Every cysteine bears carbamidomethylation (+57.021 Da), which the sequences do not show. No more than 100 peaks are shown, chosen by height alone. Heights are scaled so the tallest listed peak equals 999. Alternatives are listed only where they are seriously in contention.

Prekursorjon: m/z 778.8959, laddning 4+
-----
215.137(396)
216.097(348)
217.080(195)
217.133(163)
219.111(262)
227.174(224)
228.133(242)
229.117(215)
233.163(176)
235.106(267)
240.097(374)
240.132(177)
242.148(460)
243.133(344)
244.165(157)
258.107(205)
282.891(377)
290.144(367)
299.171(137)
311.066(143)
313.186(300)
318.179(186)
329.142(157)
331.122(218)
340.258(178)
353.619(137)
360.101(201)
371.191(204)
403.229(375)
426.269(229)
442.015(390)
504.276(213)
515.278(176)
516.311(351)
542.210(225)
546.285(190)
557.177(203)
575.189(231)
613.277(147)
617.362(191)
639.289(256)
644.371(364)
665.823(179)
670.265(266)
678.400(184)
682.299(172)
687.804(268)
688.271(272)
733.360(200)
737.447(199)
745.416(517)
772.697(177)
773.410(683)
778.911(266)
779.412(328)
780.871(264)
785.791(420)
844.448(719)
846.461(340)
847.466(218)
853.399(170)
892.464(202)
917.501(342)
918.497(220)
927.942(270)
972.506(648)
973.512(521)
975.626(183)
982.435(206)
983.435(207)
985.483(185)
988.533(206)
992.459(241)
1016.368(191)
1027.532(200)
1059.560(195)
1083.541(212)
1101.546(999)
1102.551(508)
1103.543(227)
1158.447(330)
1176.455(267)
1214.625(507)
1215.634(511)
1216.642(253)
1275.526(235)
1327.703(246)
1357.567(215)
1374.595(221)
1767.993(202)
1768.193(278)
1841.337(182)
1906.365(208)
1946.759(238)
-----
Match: SQDDEIGDGTTGVVVLAGALLEQAEQLLDR, 99%
Modifications: none
Formula: C131H218N36O51
Calculated mass: 3111.5572 Da
Precursor error: -0.9 ppm
Intensity explained: 44%
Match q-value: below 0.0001
From protein: T-complex protein 1 subunit epsilon (CCT5, A0A671XH78)
Protein positions: 97-126
Annotated peaks: 1101.546: y9; 844.448: y7; 773.410: y6; 972.506: y8; 973.512: y8 13C; 1215.634: y10 13C; 1102.551: y9 13C; 1214.625: y10; 242.148: LAG internal; 403.229: y3; 290.144: y2; 644.371: y5; 516.311: y4; 216.097: b2; 1158.447: b12-H2O; 313.186: LAGA internal; 688.271: b6; 1176.455: b12; 670.265: b6-H2O; 1216.642: y10 13C2; 1327.703: y11; 1275.526: b13; 575.189: b5; 1374.595: b14; 331.122: b3; 1357.567: b14-NH3; 1083.541: y9-H2O; 371.191: LEQ internal; 557.177: b5-H2O; 360.101: DDE internal; 329.142: EQA internal

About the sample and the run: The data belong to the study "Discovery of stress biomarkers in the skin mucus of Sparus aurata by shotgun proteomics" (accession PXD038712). Source species: Sparus aurata. Experimental condition: material: skin mucus; treatment: hypoxia. Protease for the digest: trypsin. The peptides were measured on Q Exactive.